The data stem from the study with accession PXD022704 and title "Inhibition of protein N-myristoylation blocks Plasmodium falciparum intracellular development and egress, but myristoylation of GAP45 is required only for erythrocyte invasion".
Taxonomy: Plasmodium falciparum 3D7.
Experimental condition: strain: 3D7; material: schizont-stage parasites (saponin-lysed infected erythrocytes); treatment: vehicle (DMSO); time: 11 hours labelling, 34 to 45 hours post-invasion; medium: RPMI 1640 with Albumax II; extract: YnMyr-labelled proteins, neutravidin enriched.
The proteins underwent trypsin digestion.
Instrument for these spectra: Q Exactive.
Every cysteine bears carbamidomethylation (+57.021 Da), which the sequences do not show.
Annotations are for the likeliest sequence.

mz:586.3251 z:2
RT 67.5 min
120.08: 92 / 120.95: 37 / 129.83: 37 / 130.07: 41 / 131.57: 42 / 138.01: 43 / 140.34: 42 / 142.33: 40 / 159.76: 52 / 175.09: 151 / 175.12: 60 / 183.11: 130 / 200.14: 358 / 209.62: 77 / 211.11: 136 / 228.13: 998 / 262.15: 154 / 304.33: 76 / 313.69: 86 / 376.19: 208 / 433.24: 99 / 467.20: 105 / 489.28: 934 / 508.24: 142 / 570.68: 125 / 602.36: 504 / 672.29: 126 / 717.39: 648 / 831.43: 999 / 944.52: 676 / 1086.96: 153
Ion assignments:
175.12,y1
262.15,y2
376.19,y3
489.28,y4
602.36,y5
717.39,y6
831.43,y7
944.52,y8
228.13,b2
211.11,b2-NH3
200.14,a2
Peptide: LNLNDILNSR
Certainty: weak, 50%
Close rivals: LNLNDIINSR - weak, 50%
Leucine and isoleucine cannot be told apart here.
Measured neutral mass: 1170.636 Da